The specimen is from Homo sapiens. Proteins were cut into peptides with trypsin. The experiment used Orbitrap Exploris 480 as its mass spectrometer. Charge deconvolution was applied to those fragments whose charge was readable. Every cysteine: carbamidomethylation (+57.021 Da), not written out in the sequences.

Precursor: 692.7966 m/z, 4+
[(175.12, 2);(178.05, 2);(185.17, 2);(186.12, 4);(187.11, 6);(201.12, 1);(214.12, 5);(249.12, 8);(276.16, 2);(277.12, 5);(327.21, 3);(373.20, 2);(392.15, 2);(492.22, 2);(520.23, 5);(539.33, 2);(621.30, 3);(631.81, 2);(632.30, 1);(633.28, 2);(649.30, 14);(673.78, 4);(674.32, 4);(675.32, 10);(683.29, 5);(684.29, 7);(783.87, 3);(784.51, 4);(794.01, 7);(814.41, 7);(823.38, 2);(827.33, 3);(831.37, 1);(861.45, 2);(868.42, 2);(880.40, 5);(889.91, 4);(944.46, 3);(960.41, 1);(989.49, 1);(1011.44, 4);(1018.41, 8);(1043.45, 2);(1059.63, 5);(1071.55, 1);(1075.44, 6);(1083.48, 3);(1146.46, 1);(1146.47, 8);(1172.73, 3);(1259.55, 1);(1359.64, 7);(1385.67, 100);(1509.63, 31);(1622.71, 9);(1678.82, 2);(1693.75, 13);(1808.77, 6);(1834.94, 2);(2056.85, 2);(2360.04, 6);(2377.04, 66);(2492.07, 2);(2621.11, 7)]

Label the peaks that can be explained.
175.12 is y1 +R, 520.23 is y4 +GQC, 683.29 is y5 +Y, 1018.41 is y8 +GYD, 673.78 is y11²⁺ +GRN[+0.9840], 1509.63 is y12 +Y, 1622.71 is y13 +I, 1693.75 is y14 +A, 1808.77 is y15 +D, 2377.04 is y20, 2492.07 is y21 +D, 2621.11 is y22 +E, 277.12 is b2 +FE, 392.15 is b3 +D, 831.37 is b7, 960.41 is b8 +E, 1075.44 is b9 +D, 1146.47 is b10 +A, 1259.55 is b11 +I, 1043.45 is b18²⁺, 2360.04 is y20-NH3, 249.12 is a2

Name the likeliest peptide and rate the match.
FEDPRDAEDAIYGRN[+0.9840]GYDYGQCR
Conf.: 0.95

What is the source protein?
Serine/arginine-rich splicing factor 9 (SRSF9, Q13242), residues 59 to 81.

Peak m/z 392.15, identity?
The signal at m/z 392.15 corresponds to b3, namely the first 3 residues (FED), charge 1+.

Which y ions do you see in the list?
y1, y4, y5, y8, y11, y12, y13, y14, y15, y20, y21 and y22.

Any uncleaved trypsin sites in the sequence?
2; cleavage was missed after R5 and R14.